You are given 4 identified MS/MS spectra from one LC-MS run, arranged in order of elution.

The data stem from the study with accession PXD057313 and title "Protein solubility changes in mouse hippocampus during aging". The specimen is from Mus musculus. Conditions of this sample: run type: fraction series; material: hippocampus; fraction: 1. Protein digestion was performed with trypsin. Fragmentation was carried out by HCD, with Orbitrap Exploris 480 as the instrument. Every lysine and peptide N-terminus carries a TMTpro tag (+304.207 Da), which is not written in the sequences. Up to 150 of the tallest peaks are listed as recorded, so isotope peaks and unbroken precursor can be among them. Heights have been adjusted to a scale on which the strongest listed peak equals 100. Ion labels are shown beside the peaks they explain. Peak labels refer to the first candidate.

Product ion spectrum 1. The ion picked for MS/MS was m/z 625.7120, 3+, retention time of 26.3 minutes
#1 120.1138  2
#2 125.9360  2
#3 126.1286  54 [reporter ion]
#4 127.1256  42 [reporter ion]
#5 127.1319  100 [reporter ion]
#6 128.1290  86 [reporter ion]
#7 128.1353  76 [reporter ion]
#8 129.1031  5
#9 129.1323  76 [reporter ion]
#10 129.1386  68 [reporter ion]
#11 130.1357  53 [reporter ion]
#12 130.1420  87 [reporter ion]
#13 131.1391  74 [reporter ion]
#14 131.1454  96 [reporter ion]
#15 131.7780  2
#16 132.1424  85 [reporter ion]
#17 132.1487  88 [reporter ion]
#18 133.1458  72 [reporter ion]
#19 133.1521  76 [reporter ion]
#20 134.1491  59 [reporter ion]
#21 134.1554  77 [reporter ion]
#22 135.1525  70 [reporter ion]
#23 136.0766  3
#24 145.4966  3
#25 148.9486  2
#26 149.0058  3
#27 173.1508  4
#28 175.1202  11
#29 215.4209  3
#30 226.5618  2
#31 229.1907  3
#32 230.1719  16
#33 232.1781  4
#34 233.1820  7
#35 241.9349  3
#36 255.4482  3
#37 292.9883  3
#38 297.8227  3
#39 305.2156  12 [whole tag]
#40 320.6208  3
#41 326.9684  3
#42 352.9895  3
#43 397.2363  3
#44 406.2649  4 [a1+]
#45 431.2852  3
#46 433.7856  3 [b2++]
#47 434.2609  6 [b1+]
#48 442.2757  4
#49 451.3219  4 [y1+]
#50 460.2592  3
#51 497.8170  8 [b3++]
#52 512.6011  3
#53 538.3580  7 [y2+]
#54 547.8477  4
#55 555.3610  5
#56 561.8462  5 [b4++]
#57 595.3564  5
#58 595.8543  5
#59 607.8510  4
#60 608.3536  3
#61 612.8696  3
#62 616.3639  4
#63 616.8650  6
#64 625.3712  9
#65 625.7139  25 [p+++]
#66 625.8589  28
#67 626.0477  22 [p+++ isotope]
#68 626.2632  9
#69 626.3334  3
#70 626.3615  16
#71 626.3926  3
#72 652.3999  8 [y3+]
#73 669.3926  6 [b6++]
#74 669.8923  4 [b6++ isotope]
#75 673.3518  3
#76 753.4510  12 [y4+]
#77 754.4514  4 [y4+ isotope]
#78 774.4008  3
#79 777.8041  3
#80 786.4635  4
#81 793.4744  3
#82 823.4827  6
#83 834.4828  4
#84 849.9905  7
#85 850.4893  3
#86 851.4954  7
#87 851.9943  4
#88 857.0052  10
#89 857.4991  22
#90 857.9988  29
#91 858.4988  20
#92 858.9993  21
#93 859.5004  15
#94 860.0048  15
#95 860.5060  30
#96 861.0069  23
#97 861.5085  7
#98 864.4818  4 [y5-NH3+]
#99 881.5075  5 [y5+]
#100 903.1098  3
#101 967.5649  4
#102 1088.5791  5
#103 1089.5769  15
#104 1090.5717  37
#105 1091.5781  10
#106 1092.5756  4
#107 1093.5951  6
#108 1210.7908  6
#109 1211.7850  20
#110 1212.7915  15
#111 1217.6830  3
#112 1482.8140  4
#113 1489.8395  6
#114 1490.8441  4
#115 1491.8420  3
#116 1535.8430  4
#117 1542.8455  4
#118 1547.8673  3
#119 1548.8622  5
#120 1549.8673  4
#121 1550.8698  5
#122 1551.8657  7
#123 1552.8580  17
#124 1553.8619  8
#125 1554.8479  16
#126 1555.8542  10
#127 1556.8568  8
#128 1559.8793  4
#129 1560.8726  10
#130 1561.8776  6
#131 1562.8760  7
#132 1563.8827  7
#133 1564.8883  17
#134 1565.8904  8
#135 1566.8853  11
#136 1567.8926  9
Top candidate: EKQQTNSK
Estimated probability: 90%
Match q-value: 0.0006

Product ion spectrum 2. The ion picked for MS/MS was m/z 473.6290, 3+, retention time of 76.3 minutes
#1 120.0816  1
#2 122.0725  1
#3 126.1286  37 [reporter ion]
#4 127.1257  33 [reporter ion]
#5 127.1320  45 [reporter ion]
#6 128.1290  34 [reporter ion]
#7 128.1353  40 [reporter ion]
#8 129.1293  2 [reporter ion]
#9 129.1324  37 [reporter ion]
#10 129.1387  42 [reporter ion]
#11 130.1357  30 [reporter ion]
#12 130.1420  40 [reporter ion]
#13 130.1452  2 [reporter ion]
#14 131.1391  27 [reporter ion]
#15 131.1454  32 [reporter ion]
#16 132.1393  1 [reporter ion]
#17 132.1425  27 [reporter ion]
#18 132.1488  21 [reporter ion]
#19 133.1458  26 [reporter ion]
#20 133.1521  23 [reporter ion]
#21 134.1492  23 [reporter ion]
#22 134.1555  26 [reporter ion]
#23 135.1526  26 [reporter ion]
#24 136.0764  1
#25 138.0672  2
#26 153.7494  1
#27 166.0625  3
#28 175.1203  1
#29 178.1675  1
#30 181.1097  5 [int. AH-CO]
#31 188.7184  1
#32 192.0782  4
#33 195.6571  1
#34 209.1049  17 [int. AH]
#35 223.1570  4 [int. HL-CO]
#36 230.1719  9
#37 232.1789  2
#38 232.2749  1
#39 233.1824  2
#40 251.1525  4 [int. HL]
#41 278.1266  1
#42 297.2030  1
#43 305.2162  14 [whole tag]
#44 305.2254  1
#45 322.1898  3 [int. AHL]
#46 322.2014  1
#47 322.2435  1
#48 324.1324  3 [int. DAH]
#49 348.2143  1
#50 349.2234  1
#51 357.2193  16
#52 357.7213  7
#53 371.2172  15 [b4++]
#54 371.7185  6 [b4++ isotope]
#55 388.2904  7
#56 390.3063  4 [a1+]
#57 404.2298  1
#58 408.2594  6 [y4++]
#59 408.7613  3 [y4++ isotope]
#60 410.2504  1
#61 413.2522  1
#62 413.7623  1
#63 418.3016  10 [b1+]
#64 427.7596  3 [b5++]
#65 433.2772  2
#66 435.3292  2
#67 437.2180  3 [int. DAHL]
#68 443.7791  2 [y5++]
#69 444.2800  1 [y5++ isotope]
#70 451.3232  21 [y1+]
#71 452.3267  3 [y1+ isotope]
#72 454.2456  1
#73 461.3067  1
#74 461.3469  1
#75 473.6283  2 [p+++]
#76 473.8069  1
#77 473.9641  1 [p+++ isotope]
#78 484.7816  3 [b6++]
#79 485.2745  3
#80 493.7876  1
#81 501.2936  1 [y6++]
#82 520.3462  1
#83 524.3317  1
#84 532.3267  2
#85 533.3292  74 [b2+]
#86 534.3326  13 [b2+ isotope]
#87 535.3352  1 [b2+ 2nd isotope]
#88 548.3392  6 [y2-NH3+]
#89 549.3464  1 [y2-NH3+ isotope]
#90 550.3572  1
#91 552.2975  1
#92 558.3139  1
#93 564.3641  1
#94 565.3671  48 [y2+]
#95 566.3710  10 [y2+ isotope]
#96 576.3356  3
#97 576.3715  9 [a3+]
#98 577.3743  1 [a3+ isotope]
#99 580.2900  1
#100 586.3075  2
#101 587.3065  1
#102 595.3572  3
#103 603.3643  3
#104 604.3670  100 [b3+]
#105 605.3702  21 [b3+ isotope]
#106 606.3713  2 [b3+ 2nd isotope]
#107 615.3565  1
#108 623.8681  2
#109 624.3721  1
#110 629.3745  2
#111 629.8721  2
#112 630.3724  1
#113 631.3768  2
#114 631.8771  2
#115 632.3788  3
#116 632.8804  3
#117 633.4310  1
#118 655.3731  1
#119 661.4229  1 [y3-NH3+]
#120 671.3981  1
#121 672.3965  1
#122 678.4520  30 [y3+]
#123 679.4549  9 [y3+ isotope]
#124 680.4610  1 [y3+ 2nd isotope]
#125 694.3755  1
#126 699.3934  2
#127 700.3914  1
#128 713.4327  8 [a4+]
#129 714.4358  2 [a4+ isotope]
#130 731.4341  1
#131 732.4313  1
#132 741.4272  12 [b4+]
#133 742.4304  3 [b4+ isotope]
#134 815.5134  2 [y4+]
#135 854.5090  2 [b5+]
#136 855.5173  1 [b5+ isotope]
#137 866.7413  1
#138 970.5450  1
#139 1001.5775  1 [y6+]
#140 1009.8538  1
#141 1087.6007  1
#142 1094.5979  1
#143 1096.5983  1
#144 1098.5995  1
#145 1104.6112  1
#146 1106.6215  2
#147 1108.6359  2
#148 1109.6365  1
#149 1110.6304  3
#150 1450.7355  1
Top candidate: IDAHLNK
Estimated probability: 99%
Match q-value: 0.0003

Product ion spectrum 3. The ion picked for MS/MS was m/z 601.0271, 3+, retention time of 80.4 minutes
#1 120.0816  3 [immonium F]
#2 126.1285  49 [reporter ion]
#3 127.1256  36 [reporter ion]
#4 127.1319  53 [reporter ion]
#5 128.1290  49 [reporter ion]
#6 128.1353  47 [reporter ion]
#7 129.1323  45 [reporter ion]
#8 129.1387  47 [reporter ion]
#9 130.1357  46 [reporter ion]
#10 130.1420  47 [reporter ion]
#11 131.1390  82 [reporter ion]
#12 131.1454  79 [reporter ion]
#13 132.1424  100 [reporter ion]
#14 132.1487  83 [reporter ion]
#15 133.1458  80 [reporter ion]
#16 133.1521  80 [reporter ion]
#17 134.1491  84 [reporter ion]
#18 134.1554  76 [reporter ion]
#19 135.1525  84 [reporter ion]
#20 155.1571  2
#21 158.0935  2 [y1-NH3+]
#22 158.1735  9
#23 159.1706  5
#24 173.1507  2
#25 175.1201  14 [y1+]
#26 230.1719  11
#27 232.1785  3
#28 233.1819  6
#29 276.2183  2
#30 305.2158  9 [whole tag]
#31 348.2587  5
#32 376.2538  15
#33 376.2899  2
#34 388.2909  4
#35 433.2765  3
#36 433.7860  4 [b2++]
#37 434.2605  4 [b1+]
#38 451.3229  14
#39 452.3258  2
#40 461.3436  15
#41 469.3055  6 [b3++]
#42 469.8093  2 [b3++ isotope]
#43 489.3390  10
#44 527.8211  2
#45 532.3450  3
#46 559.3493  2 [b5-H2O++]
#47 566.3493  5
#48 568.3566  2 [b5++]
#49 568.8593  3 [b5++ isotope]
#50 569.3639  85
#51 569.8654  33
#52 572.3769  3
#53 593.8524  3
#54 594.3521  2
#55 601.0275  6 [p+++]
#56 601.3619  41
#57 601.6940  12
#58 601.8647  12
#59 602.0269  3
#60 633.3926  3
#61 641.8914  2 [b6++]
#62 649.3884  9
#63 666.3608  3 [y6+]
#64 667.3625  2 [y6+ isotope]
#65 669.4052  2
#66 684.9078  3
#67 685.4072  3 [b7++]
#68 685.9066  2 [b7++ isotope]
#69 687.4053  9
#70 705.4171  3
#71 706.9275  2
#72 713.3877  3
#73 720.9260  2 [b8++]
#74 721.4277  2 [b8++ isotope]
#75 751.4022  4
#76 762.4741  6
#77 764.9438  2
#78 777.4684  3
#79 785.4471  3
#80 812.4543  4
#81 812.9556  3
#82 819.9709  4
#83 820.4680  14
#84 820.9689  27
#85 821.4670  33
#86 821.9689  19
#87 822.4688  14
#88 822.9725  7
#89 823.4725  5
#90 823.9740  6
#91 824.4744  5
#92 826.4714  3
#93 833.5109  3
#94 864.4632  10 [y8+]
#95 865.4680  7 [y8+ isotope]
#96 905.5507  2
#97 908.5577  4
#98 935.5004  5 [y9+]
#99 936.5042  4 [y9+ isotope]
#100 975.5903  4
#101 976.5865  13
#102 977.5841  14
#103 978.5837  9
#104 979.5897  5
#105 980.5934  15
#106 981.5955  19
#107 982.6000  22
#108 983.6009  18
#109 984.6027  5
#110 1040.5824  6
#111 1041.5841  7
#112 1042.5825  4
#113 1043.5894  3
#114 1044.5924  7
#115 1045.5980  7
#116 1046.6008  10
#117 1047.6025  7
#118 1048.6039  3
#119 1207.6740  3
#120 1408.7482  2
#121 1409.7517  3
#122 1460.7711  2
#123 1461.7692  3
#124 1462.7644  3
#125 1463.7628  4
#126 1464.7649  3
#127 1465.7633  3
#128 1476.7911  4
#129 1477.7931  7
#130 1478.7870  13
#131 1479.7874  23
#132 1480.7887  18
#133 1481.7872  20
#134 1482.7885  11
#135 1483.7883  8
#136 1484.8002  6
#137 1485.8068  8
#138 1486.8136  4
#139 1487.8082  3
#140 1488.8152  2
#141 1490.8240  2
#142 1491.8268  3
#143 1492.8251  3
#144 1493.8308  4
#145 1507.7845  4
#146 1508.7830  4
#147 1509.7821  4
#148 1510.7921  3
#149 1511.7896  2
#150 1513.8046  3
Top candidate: EKAPTFSASVR
Estimated probability: 90%
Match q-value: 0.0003

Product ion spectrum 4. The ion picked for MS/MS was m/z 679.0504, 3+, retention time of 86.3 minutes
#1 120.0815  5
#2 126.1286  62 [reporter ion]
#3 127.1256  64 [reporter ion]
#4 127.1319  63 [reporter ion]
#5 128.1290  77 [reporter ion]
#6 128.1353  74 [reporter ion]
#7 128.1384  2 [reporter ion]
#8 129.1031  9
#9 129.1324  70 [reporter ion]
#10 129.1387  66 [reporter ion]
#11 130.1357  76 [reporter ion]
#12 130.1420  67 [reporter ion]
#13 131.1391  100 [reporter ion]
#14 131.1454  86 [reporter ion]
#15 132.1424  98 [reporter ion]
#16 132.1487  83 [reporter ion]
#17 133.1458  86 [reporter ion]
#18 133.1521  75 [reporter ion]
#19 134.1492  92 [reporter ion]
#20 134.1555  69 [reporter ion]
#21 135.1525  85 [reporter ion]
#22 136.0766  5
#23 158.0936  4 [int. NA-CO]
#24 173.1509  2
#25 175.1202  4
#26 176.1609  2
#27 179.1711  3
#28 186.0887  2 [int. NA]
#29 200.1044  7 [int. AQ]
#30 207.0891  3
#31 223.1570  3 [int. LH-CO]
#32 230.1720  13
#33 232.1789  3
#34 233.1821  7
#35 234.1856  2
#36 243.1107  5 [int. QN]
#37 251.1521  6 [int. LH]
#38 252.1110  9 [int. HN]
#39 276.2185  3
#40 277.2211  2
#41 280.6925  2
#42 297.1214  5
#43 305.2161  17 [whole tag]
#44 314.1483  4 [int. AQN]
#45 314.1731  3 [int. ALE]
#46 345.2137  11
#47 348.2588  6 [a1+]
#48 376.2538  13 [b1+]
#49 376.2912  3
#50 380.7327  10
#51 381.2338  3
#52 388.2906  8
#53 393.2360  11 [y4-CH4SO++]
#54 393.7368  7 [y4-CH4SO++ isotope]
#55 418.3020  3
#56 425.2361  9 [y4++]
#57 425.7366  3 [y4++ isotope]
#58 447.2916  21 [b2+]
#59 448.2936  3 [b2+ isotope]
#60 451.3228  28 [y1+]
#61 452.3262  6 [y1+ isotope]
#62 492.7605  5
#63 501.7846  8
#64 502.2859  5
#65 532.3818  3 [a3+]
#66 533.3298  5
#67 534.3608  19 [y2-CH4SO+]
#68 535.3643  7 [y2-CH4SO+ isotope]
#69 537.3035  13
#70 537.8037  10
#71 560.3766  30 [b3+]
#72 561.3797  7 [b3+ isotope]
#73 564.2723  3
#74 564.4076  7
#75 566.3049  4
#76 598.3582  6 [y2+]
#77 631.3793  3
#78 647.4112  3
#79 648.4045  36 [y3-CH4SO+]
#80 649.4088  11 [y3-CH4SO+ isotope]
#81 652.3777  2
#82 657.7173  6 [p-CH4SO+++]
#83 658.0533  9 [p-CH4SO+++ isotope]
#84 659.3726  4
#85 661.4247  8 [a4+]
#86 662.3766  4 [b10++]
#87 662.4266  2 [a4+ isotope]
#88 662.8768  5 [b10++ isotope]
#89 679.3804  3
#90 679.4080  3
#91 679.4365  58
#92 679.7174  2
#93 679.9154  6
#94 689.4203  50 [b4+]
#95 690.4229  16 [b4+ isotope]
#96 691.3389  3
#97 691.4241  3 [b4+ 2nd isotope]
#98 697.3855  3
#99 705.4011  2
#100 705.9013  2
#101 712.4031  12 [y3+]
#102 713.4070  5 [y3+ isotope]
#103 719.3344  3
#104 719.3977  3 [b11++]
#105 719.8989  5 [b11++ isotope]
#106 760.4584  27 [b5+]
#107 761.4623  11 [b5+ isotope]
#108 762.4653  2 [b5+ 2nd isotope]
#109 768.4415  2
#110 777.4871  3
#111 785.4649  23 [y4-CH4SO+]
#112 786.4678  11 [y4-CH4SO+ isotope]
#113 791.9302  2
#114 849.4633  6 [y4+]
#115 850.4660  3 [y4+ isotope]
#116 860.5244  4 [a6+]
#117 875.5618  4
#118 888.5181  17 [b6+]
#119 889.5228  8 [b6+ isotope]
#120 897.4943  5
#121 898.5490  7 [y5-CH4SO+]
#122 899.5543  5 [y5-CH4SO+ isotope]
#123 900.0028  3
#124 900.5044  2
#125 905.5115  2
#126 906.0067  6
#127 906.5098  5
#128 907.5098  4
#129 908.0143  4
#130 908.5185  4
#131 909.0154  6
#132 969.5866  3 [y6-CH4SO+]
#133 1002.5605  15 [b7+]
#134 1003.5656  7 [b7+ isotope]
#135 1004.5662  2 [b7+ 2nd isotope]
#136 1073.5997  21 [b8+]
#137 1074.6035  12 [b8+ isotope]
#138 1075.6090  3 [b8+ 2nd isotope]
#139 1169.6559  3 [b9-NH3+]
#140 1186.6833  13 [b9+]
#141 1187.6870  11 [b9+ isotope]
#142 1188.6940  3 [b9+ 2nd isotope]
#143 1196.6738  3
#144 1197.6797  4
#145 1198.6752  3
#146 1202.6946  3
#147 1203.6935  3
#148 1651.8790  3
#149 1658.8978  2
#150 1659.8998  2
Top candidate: AALEAQNALHNM[+15.9949]K
Estimated probability: 99%
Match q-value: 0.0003